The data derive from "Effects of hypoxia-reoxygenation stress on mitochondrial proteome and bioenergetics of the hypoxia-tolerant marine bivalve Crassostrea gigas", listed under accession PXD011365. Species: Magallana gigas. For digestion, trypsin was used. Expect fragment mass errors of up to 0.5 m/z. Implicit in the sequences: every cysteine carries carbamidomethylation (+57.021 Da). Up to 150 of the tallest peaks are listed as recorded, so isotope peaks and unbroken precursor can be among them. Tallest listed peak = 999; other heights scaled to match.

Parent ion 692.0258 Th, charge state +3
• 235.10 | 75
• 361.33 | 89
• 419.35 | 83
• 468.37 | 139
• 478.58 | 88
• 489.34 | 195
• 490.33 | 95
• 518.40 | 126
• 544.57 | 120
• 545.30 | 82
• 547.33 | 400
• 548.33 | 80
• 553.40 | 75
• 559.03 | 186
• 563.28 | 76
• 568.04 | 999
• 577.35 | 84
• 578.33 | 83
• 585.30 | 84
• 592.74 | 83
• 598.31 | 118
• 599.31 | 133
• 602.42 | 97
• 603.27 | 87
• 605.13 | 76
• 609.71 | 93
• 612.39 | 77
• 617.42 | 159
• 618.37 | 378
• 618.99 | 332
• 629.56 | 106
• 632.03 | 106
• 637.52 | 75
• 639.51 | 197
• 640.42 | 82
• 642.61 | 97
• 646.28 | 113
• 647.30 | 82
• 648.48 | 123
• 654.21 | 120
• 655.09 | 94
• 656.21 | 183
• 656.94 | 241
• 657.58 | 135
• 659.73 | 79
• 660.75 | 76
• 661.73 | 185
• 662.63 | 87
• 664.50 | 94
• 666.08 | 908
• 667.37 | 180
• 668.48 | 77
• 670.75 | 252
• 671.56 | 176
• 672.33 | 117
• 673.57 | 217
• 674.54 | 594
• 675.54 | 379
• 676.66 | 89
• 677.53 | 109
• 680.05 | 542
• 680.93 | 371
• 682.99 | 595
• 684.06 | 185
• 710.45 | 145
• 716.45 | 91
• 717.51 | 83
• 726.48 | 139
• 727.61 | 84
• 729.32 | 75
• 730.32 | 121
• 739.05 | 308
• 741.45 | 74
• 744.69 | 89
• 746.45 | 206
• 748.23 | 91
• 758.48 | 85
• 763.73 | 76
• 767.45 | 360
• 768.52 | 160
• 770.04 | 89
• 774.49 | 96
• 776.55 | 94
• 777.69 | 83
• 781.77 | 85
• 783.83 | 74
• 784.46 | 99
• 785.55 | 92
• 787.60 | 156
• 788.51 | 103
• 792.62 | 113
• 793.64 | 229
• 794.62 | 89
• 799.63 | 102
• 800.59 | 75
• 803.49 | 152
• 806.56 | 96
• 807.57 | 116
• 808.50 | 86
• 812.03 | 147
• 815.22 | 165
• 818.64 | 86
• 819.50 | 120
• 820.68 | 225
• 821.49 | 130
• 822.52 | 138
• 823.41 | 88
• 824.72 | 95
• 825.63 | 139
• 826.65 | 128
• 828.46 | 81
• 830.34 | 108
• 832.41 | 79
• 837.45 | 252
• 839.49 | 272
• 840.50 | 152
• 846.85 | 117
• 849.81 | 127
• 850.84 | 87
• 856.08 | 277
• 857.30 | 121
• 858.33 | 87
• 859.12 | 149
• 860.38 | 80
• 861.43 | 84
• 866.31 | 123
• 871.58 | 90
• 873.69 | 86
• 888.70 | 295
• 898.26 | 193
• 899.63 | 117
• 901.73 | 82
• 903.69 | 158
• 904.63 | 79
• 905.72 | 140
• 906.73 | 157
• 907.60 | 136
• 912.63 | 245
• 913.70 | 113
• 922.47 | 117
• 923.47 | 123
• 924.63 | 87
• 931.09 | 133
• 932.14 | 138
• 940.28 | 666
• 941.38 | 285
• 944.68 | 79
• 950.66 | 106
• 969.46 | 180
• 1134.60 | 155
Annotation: 361.33 [y_3]; 489.34 [y_4]; 602.42 [y_5]; 716.45 [y_6]; 803.49 [y_7]; 1134.60 [y_10]; 568.04 [y_10++]; 618.37 [y_11++]; 739.05 [y_13++]; 820.68 [y_14++]; 856.08 [y_15++]; 912.63 [y_16++]; 598.31 [b_5]; 726.48 [b_6]; 839.49 [b_7]; 940.28 [b_8]; 680.05 [b_12++]; 793.64 [b_14++]; 950.66 [b_17++ or y_8]; 727.61 [b_6 iso1]; 840.50 [b_7 iso1]; 941.38 [b_8 iso1]
Proposed sequence: SYIAYQLTPSFSNIQVSR
Match confidence: 0.99
Formula: C94H144N24O29 | Theoretical neutral mass: 2073.0531 Da | Error: +1.2 ppm | Order not fixed by the main ion series: S1-Y2, P9-F11, V16-R18